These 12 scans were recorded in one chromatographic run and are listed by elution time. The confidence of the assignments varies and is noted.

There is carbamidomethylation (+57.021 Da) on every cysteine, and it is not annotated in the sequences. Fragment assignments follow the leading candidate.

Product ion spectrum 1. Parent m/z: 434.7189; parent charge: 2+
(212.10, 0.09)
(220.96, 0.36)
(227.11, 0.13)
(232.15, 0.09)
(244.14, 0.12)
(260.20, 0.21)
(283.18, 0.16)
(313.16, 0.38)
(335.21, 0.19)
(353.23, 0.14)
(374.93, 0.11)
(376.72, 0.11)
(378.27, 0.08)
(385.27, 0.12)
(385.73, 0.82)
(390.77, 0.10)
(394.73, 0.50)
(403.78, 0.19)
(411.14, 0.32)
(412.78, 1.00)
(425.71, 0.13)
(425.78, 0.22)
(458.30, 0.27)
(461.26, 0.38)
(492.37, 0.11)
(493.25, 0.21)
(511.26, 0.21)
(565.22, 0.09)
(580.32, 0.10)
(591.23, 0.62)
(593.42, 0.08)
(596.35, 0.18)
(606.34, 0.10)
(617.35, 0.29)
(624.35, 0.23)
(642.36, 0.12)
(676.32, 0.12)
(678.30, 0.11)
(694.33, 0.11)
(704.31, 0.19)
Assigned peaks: 260.20 -> y2 +IK, 458.30 -> y4 +PT, 244.14 -> b2 +SR, 411.14 -> b3 +S(+79.97), 227.11 -> b2-NH3, 313.16 -> b3-H3PO4, 511.26 -> b5-H3PO4, 591.23 -> b5-H2O, 624.35 -> b6-H3PO4, 704.31 -> b6-H2O, 385.73 -> precursor-H3PO4(2+), 425.71 -> precursor-H2O(2+)
Peptide candidates:
* SRS(+79.97)PTIK	near certain
Modified residues: phosphorylation on S3 | Molecular formula: C33H62N11O14P | From protein: Arginine/serine-rich protein PNISR (PNISR, Q8TF01) | Residues whose order the peaks leave open: S1-R2, P4-T5, I6-K7

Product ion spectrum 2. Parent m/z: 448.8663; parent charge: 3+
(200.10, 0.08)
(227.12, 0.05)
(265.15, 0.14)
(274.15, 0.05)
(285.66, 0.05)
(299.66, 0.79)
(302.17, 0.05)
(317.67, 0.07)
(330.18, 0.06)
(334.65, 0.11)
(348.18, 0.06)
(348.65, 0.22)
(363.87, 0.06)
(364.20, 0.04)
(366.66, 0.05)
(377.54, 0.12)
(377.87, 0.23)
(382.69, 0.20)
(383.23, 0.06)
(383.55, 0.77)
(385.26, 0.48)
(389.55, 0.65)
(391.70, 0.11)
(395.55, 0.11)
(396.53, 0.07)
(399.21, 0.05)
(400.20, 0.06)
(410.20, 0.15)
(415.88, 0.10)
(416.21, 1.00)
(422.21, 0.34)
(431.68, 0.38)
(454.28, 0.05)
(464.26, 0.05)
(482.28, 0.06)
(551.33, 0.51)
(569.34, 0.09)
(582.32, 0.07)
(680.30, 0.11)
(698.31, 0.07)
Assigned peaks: 385.26 -> y3 +PLR, 265.15 -> b4(2+), 348.65 -> b5(2+) +S(+79.97), 454.28 -> y4-H3PO4, 551.33 -> y5-H3PO4, 227.12 -> b2-NH3, 299.66 -> b5-H3PO4(2+), 348.18 -> b6-H3PO4(2+), 431.68 -> b7-H3PO4(2+), 416.21 -> precursor-H3PO4(3+)
Peptide candidates:
* SRERS(+79.97)PS(+79.97)PLR	very likely
Modified residues: phosphorylation on S5 and phosphorylation on S7 | Molecular formula: C48H87N19O22P2 | From protein: Calcium-regulated heat-stable protein 1 (CARHSP1, Q9Y2V2) | Residues whose order the peaks leave open: S1-R4, P6-S7, P8-R10

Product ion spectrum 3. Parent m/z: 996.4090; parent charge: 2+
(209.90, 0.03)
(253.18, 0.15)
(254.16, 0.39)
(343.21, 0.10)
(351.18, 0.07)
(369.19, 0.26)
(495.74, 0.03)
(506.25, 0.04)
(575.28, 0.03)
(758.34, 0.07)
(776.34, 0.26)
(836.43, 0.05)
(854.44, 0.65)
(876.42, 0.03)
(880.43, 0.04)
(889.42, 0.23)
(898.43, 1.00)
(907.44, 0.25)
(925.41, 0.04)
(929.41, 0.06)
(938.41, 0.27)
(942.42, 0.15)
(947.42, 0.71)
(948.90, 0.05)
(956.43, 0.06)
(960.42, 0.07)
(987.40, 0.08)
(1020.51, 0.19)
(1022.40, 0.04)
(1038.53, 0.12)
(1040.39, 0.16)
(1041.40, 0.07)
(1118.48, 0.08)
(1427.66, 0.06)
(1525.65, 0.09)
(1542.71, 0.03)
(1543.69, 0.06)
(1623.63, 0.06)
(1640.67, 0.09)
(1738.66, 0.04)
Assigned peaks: 343.21 -> y3 +PAR, 854.44 -> y8, 1118.48 -> y10 +PS(+79.97), 1623.63 -> y15, 1738.66 -> y16 +D, 254.16 -> b2 +RP, 369.19 -> b3 +D, 506.25 -> b4 +H, 836.43 -> y8-H2O, 1020.51 -> y10-H3PO4, 1525.65 -> y15-H3PO4, 1640.67 -> y16-H3PO4, 351.18 -> b3-H2O, 575.28 -> b5-H2O, 776.34 -> b8-H3PO4, 1040.39 -> b10-H3PO4, 947.42 -> precursor-H3PO4(2+), 987.40 -> precursor-H2O(2+)
Peptide candidates:
* RPDHSGGS(+79.97)PS(+79.97)PPTSEPAR	toss-up
* RPDHS(+79.97)GGSPS(+79.97)PPTSEPAR	long shot
From protein: Smad nuclear-interacting protein 1 (SNIP1, Q8TAD8)

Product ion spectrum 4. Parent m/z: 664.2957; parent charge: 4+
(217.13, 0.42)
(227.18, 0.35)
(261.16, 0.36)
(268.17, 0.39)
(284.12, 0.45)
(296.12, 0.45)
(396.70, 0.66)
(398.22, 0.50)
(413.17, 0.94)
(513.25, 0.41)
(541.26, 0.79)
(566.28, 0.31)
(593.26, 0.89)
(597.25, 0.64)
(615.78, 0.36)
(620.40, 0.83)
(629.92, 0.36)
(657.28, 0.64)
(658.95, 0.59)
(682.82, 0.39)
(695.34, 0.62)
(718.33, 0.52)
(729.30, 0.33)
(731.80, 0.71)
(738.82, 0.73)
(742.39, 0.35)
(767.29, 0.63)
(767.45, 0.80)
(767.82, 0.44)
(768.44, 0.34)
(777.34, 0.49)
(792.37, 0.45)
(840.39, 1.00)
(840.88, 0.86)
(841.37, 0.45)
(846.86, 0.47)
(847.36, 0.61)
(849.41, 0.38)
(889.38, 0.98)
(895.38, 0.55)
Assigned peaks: 261.16 -> y2 +NK, 398.22 -> y3 +H, 513.25 -> y4 +D, 742.39 -> y6 +TK, 629.92 -> y15(3+), 227.18 -> b2 +LL, 840.39 -> y7-NH3, 657.28 -> y11-H3PO4(2+), 738.82 -> y12-H3PO4(2+), 846.86 -> y14-H3PO4(2+), 895.38 -> y15-H3PO4(2+), 284.12 -> internal-PGE, 413.17 -> internal-PGEE, 597.25 -> internal-PGEEPS, 847.36 -> y14-H3PO4(2+) M+1
Peptide candidates:
* LLKPGEEPSEYT(+79.97)DEEDTKDHNK	likely

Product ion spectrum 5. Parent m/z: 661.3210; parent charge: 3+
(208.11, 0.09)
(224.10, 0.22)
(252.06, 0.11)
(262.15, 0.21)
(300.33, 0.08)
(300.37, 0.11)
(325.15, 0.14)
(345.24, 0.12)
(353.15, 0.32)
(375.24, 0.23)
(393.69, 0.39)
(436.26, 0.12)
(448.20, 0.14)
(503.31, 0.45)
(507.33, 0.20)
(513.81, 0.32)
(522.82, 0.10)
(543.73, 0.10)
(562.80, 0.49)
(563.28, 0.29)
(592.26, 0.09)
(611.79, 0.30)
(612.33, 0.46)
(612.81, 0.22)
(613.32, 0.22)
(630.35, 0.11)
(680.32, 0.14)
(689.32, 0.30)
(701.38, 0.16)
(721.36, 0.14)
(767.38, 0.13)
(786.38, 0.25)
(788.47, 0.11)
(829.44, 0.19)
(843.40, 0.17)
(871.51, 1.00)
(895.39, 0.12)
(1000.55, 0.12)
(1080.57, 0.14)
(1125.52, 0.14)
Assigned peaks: 262.15 -> y2 +SR, 689.32 -> y6, 786.38 -> y7 +P, 393.69 -> y7(2+), 843.40 -> y8 +G, 507.33 -> b5, 788.47 -> b8 +PPS
Peptide candidates:
* KPAPLPPSSS(+79.97)PGPPSQDSR	likely
* KPAPLPPSS(+79.97)SPGPPSQDSR	long shot
From protein: MICAL-like protein 1 (MICALL1, Q8N3F8)

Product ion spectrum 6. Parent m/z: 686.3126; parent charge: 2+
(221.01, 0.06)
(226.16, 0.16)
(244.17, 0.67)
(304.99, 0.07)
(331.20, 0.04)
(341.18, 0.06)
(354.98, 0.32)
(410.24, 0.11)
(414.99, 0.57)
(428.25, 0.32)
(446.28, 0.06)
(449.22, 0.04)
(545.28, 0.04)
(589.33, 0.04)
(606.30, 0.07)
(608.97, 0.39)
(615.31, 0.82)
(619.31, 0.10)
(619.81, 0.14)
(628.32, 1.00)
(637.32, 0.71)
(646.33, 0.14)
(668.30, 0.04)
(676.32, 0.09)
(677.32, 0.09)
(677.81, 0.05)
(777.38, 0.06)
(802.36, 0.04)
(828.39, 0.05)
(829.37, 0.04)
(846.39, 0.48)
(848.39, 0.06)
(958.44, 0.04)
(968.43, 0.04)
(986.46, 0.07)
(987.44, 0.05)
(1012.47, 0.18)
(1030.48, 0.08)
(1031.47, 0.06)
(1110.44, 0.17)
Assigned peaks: 244.17 -> y2 +PK, 331.20 -> y3 +S, 428.25 -> y4 +P, 545.28 -> b5, 676.32 -> b6 +M, 777.38 -> b7 +T, 226.16 -> y2-H2O, 410.24 -> y4-H2O, 846.39 -> b8-H3PO4, 1030.48 -> b10-H3PO4, 1110.44 -> b10-H2O, 637.32 -> precursor-H3PO4(2+), 677.81 -> precursor-NH3(2+)
Peptide candidates:
* RGPSFMTS(+79.97)PSPK	very likely
Modified residues: phosphorylation on S8 | Molecular formula: C56H91N16O20PS | From protein: Claspin (CLSPN, Q9HAW4) | Residues whose order the peaks leave open: R1-F5, P11-K12

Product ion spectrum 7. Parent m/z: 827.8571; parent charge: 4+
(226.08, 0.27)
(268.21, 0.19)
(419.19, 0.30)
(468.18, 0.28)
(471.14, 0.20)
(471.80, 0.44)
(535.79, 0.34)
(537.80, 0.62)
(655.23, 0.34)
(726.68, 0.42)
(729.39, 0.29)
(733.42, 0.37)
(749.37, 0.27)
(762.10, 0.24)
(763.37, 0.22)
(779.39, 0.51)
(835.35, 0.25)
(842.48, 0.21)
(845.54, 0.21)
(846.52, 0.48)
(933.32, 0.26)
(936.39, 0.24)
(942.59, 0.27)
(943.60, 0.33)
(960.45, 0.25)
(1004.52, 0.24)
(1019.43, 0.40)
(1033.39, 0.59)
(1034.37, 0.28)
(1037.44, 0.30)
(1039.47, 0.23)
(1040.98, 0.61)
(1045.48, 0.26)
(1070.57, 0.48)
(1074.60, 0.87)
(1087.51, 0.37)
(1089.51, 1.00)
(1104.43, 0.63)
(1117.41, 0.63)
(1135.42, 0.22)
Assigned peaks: 729.39 -> y7, 842.48 -> y8 +L, 1070.57 -> y10 +PM, 535.79 -> y10(2+), 1087.51 -> y21(2+), 1034.37 -> b9, 1135.42 -> b10 +T, 471.14 -> b4-H3PO4, 655.23 -> b6-H3PO4, 936.39 -> b9-H3PO4, 1037.44 -> b10-H3PO4, 1117.41 -> b10-H2O
Peptide candidates:
* S(+79.97)PHS(+79.97)PSPIATPPSQSSSCSDAPMLSTVHSAK	toss-up
* SPHS(+79.97)PS(+79.97)PIATPPSQSSSCSDAPMLSTVHSAK	long shot

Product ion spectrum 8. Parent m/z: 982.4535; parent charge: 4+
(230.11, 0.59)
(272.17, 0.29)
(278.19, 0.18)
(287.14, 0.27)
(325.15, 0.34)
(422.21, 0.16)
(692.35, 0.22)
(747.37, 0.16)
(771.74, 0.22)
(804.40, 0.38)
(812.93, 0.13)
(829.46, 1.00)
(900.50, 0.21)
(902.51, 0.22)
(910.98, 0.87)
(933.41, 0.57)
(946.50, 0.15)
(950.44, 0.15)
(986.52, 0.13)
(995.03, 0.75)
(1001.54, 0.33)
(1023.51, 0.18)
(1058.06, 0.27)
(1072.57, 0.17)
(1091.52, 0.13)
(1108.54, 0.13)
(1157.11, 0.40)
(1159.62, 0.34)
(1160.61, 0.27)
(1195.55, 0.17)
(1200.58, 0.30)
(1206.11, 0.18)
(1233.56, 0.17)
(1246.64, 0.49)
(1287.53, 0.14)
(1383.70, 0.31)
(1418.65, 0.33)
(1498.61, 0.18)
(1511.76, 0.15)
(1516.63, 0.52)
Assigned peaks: 829.46 -> y8, 900.50 -> y9 +A, 1001.54 -> y10 +T, 1072.57 -> y11 +A, 1159.62 -> y12 +S, 1246.64 -> y13 +S, 1383.70 -> y14 +H, 692.35 -> y14(2+), 1511.76 -> y15 +Q, 812.93 -> y16(2+) +I, 910.98 -> y18(2+) +PV, 946.50 -> y19(2+) +A, 995.03 -> y20(2+) +P, 1206.11 -> y24(2+), 804.40 -> y24(3+), 1023.51 -> y30(3+), 230.11 -> b2 +TQ, 287.14 -> b3 +G, 1516.63 -> b13, 747.37 -> y15-H2O(2+), 986.52 -> y20-NH3(2+), 1058.06 -> y22-H3PO4(2+), 1157.11 -> y24-H3PO4(2+), 1418.65 -> b13-H3PO4, 1498.61 -> b13-H2O
Peptide candidates:
* TQGYLES(+79.97)PKESSEPTGS(+79.97)PAPVIQHSSATAPSNGLSVR	likely
* TQGYLESPKES(+79.97)SEPTGS(+79.97)PAPVIQHSSATAPSNGLSVR	long shot
* TQGY(+79.97)LESPKESSEPTGS(+79.97)PAPVIQHSSATAPSNGLSVR	long shot
From protein: Cyclic AMP-dependent transcription factor ATF-7 (ATF7, P17544)

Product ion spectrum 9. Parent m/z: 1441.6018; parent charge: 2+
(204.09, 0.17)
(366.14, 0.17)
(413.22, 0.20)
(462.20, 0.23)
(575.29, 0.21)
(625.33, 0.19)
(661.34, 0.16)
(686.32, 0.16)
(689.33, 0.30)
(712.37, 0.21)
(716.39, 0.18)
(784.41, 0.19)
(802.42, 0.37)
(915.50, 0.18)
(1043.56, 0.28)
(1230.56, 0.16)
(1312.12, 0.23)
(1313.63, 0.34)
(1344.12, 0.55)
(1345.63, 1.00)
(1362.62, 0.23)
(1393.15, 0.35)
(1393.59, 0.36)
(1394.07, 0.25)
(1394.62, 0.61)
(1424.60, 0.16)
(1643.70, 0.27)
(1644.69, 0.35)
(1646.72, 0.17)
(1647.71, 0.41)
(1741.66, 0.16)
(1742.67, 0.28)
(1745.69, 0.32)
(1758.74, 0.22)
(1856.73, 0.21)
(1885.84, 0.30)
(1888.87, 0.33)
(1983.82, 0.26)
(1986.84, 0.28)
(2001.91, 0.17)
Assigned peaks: 413.22 -> y3 +HEK, 712.37 -> y6 +GEI, 689.33 -> b7, 802.42 -> b8 +I, 915.50 -> b9 +L, 1043.56 -> b10 +Q, 1741.66 -> y15-H3PO4, 625.33 -> b7-CH4SO, 784.41 -> b8-H2O, 661.34 -> a7, 1742.67 -> y15-H3PO4 M+1
Peptide candidates:
* VQSGM(+15.99)GLILQGYES(+79.97)GS(+79.97)EEEGEIHEK	likely
* VQSGM(+15.99)GLILQGY(+79.97)ESGS(+79.97)EEEGEIHEK	long shot
* VQSGM(+15.99)GLILQGY(+79.97)ES(+79.97)GSEEEGEIHEK	long shot
From protein: Serine/threonine-protein kinase PRP4 homolog (PRP4K, Q13523)

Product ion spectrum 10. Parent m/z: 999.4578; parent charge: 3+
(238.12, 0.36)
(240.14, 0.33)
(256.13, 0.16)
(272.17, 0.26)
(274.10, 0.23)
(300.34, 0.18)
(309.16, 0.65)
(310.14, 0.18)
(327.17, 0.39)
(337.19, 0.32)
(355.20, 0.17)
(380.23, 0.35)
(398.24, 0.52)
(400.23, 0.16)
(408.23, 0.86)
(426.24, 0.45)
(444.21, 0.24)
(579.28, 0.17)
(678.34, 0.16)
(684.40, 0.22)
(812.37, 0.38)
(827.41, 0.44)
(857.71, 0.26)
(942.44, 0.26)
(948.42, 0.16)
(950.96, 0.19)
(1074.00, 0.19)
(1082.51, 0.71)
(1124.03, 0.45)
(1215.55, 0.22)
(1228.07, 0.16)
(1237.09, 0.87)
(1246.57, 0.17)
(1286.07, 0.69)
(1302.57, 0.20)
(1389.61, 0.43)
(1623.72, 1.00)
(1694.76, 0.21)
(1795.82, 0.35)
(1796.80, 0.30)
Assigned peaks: 272.17 -> y2 +PR, 400.23 -> y3 +Q, 827.41 -> y6 +TYY, 942.44 -> y7 +D, 1215.55 -> y9 +SW, 1389.61 -> y11 +SS, 1623.72 -> y13 +PH, 812.37 -> y13(2+), 1795.82 -> y15 +TA, 1082.51 -> y19(2+), 1286.07 -> y22(2+) +PET(+79.97), 240.14 -> b3 +APA, 327.17 -> b4 +S, 1694.76 -> b17, 1074.00 -> y19-NH3(2+), 1124.03 -> y20-H3PO4(2+), 1237.09 -> y22-H3PO4(2+), 309.16 -> b4-H2O, 408.23 -> b5-H2O, 238.12 -> internal-PAS-H2O, 256.13 -> internal-PAS, 355.20 -> internal-PASV
Peptide candidates:
* APASVPET(+79.97)PTAVTAPHSSSWDTYYQPR	near certain
Modified residues: phosphorylation on T8 | Molecular formula: C130H191N34O46P | From protein: Phosphatidylserine lipase ABHD16A (ABHD16A, O95870) | Residues whose order the peaks leave open: A1-A3, P6-T8, P9-V12, T13-A14, P15-H16, S19-W20, T22-Y24, P26-R27

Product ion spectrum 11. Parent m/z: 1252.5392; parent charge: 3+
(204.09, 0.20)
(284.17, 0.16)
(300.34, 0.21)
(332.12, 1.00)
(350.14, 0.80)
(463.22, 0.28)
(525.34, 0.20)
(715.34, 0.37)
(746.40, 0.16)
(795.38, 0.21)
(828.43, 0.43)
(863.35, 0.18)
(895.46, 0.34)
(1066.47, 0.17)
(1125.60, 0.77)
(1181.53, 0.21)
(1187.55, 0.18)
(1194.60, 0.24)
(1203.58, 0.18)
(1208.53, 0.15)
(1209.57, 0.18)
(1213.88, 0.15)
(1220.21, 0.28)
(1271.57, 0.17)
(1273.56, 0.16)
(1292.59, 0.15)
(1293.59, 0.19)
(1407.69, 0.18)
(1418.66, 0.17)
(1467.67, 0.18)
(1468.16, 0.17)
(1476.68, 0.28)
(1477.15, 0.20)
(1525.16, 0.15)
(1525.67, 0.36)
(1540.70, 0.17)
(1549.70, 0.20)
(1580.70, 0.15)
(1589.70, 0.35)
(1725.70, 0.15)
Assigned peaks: 284.17 -> y2 +HK, 715.34 -> y6, 828.43 -> y7 +L, 1125.60 -> y10 +PSI, 1292.59 -> y11 +S(+79.97), 795.38 -> y14(2+) +PSI, 350.14 -> b3 +DSF, 463.22 -> b4 +I, 1194.60 -> y11-H3PO4, 746.40 -> y14-H3PO4(2+), 895.46 -> y17-H3PO4(2+), 1476.68 -> y28-H3PO4(2+), 332.12 -> b3-H2O, 863.35 -> b8-NH3, 1293.59 -> y11 M+1
Peptide candidates:
* DSFIENSSSNCTSGSS(+79.97)KPNSPSIS(+79.97)PSILSNTEHK	long shot
* DSFIENS(+79.97)SSNCTSGSSKPNSPSIS(+79.97)PSILSNTEHK	long shot
* DSFIENSS(+79.97)SNCTSGSSKPNSPSIS(+79.97)PSILSNTEHK	long shot
* DSFIENSSS(+79.97)NCTSGSSKPNSPSIS(+79.97)PSILSNTEHK	long shot

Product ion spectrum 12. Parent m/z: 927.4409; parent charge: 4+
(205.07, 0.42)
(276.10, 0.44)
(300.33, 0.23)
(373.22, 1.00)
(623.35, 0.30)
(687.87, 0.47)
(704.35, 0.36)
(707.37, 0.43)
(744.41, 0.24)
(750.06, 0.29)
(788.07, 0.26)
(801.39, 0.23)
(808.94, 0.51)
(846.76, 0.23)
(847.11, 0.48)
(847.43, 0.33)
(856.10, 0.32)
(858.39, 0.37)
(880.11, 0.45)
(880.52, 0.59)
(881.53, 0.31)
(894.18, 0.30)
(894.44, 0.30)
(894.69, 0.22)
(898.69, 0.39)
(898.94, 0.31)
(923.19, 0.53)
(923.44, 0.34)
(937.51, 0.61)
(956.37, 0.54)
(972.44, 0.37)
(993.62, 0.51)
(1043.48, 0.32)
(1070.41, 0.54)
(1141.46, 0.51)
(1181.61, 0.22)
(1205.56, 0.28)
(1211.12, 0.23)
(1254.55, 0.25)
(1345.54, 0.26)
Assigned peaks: 373.22 -> y3 +PTR, 956.37 -> y8, 1070.41 -> y9 +N, 1141.46 -> y10 +A, 1345.54 -> y12 +GF, 880.52 -> b8, 993.62 -> b9 +L, 623.35 -> b11(2+) +HD, 687.87 -> b12(2+) +E, 744.41 -> b13(2+) +L, 808.94 -> b14(2+) +E, 937.51 -> b16(2+) +KE, 1181.61 -> b20(2+), 788.07 -> b20(3+), 856.10 -> b22(3+) +GF, 858.39 -> y8-H3PO4, 972.44 -> y9-H3PO4, 1043.48 -> y10-H3PO4, 923.19 -> precursor-NH3(4+), 923.44 -> precursor-NH3(4+) M+1
Peptide candidates:
* LLRPSLAELHDELEKEPFEDGFANGEEST(+79.97)PTR	toss-up
* LLRPSLAELHDELEKEPFEDGFANGEES(+79.97)TPTR	toss-up
From protein: Solute carrier family 12 member 2 (SLC12A2, P55011)

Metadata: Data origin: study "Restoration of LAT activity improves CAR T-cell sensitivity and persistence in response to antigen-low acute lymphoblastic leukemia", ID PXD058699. Sample origin: Homo sapiens. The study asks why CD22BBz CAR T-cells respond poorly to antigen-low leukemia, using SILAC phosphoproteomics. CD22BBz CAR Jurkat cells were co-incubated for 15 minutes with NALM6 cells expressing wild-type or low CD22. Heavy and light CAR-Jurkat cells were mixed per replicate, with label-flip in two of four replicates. Sample details: strain: Jurkat (CD22BBz CAR clone) co-incubated with NALM6; material: cells; time: 15 min co-incubation; extract: phosphopeptides (TiO2 and Fe-NTA enrichment); fraction: high pH fraction 11. The enzyme used for digestion was trypsin. Data were collected with HCD fragmentation on Q Exactive HF-X.